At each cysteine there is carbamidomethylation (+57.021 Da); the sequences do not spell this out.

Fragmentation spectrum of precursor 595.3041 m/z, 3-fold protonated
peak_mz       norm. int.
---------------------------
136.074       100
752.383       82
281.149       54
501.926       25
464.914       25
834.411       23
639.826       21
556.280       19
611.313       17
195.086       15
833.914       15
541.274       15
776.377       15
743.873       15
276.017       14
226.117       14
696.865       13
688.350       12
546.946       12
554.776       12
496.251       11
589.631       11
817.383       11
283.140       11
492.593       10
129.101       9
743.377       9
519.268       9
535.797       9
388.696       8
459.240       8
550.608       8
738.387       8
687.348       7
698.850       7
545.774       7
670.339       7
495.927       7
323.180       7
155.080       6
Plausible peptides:
1) HGKTTYEKYLGPQYV (0.99)
Elemental formula: C83H122N20O24
Error: -2.0 ppm
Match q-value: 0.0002
Order not shown by the fragments: H1-G2, T4-Y6, K8-Y9, P12-Q13
Assignments: 136.074 = imm. Y, 155.080 = internal-GP, 195.086 = b2, 226.117 = internal-PQ, 281.149 = y2, 283.140 = internal-GPQ, 323.180 = b3, 545.774 = b9-H2O^2+, 554.776 = b9^2+, 589.631 = precursor-NH3^3+, 611.313 = b10^2+, 639.826 = b11^2+, 670.339 = b6-H2O, 688.350 = b6, 743.377 = b13-H2O^2+, 743.873 = b13-NH3^2+, 752.383 = b13^2+, 817.383 = b7, 833.914 = b14^2+, 834.411 = b14^2+ iso1

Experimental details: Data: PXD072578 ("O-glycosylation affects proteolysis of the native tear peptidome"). The specimen is from Homo sapiens. Endogenous (native) tear fluid peptides were profiled to characterise circulating O-glycopeptides and how O-glycan proximity affects proteolytic cleavage. Tear fluid from two individual donors and one pooled sample was analysed label-free without enzymatic digestion. Sample details: material: tear fluid; extract: endogenous peptides (10 kDa filtrate). Digestion protocol: none (no protease). The peptide ions were fragmented by HCD; the mass spectrometer was Orbitrap Eclipse.